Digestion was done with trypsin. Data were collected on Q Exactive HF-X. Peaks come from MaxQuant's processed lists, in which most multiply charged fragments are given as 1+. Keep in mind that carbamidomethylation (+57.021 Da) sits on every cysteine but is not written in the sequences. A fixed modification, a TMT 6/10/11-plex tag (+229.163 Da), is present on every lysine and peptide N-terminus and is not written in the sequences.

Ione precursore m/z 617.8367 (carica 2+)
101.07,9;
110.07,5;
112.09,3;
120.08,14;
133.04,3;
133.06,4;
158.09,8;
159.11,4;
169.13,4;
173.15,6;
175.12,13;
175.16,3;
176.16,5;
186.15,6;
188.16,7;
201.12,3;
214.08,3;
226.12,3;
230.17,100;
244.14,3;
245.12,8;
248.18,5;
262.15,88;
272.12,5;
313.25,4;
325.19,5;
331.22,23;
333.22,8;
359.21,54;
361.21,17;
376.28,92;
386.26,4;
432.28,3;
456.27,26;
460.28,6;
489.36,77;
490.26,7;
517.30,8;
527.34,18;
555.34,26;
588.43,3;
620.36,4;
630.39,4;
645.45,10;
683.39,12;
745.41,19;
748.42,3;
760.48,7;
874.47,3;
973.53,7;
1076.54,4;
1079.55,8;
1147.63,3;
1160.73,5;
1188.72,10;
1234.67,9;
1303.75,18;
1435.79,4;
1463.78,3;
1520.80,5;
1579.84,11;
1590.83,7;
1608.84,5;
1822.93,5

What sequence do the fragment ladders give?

With m/z 617.8367 and charge 2+, the precursor has a neutral mass of 1233.659 Da.

y series, C-terminal end first, starting from the mass of water plus a proton (19.018):
y1 175.12: +156.10 = R
y2 262.15: +87.03 = S
y4 490.26: +228.11 = a gap consistent with D + L/I, or E + V, or M + P
y ion 874.47: +384.21 = an unassigned stretch
Delta mass, final y ion to intact peptide (MH+): 360.20 = M with the terminal +229.16

Take a proton (1.007) as the start and read the b series from the N-terminus:
b1 361.21: +360.20 = M with the terminal +229.16
b2 460.28: +99.07 = V
b3 517.30: +57.02 = G
b4 630.39: +113.09 = L/I
b5 745.41: +115.02 = D
b7 973.53: +228.12 = a gap consistent with D + L/I, or E + V
From the last b ion to the whole peptide (MH+ - H2O): 243.13 = a gap consistent with R + S

These singly charged ions give only part of the sequence: MVGLD[gap 228.12]SR. Leu and Ile weigh the same, so both are written L.

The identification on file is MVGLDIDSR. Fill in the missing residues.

ID accounts for the 228.12 gap (calc. 228.111).
Calculated mass 1233.659 Da; observed 1233.659 Da.

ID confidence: 0.99
Explained peaks:
| m/z | ion |
|---|---|
| 112.09 | immonium R-NH3 |
| 158.09 | y1-NH3+ |
| 175.12 | y1+ |
| 230.17 | cleaved tag |
| 244.14 | y2-H2O+ |
| 245.12 | y2-NH3+ |
| 262.15 | y2+ |
| 333.22 | a1+ |
| 361.21 | b1+ |
| 432.28 | a2+ |
| 460.28 | b2+ |
| 490.26 | y4+ |
| 517.30 | b3+ |
| 630.39 | b4+ |
| 745.41 | b5+ |
| 874.47 | y8+ |
| 973.53 | b7+ |
| 1234.67 | parent+ |